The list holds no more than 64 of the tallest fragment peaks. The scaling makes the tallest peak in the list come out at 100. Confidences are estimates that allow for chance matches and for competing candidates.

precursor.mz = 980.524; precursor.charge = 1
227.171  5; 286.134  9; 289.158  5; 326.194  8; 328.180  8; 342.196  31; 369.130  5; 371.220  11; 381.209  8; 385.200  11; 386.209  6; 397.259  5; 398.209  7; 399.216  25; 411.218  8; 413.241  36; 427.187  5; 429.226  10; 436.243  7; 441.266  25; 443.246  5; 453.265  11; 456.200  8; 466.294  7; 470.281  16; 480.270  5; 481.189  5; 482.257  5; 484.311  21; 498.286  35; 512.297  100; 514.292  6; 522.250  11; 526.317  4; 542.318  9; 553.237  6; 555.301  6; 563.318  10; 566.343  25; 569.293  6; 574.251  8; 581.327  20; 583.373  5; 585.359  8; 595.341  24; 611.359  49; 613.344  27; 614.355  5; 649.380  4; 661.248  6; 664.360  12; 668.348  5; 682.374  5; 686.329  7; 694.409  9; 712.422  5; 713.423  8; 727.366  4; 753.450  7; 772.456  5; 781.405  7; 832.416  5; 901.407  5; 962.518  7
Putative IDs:
* LLDVAVTSY | 99%
Calculated mass: 979.5226 Da
Bond coverage: 6 of 8
Protein: ATP-binding cassette sub-family D member 1 (ABCD1, P33897)
Location: 219-227
Species: Homo sapiens
Residues the ladder does not order: S8-Y9
Explained peaks: 227.171: b2, 342.196: b3, 441.266: b4, 512.297: b5, 611.359: b6, 712.422: b7, 522.250: y5-18, 694.409: b7-18, 781.405: b8-18, 484.311: a5, 583.373: a6, 962.518: parent-18, 286.134: internal DVA, 328.180: internal LDV, 371.220: internal VAVT, 385.200: internal DVAV, 399.216: internal LDVA, 386.209: internal DVAV isotope

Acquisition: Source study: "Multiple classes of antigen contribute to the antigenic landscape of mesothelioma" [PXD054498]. Source organism: Homo sapiens. Sample details: material: pleural effusion cells; clinical group: epithelioid malignant pleural mesothelioma; extract: HLA class I peptides (W6/32 immunoprecipitation). Protease digestion: not performed. Measurements were performed with Bruker Daltonics timsTOF series as the instrument.